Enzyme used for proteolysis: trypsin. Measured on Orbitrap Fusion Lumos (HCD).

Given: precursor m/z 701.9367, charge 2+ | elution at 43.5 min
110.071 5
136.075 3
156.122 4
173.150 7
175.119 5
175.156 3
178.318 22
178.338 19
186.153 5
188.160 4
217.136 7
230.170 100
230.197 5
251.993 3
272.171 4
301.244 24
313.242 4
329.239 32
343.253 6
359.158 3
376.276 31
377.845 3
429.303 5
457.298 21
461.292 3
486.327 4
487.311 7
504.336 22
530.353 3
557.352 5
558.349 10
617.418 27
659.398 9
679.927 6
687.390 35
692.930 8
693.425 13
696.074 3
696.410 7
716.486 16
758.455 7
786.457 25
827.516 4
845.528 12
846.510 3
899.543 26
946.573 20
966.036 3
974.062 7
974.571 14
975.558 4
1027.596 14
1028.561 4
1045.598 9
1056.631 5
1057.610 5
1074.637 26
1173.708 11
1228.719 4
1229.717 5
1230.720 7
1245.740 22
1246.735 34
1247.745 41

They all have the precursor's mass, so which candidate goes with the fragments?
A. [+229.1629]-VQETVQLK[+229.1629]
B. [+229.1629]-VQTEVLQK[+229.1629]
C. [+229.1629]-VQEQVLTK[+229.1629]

Answer: B
For the b and y ions, the match counts are 10 for A, 14 for B and 6 for C.

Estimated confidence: near certain, 99%
Peak identities:
| m/z | ion |
|---|---|
| 376.28 | y1 |
| 504.34 | y2 |
| 617.42 | y3 |
| 716.49 | y4 |
| 845.53 | y5 |
| 946.57 | y6 |
| 1074.64 | y7 |
| 329.24 | b1 |
| 457.30 | b2 |
| 558.35 | b3 |
| 687.39 | b4 |
| 786.46 | b5 |
| 899.54 | b6 |
| 1027.60 | b7 |
| 486.33 | y2-H2O |
| 487.31 | y2-NH3 |
| 827.52 | y5-H2O |
| 1056.63 | y7-H2O |
| 1057.61 | y7-NH3 |
| 301.24 | a1 |
| 429.30 | a2 |
| 530.35 | a3 |
| 659.40 | a4 |
| 692.93 | p-H2O²⁺ |
| 693.43 | p-NH3²⁺ |
| 359.16 | internal QTE |
| 230.17 | cleaved tag |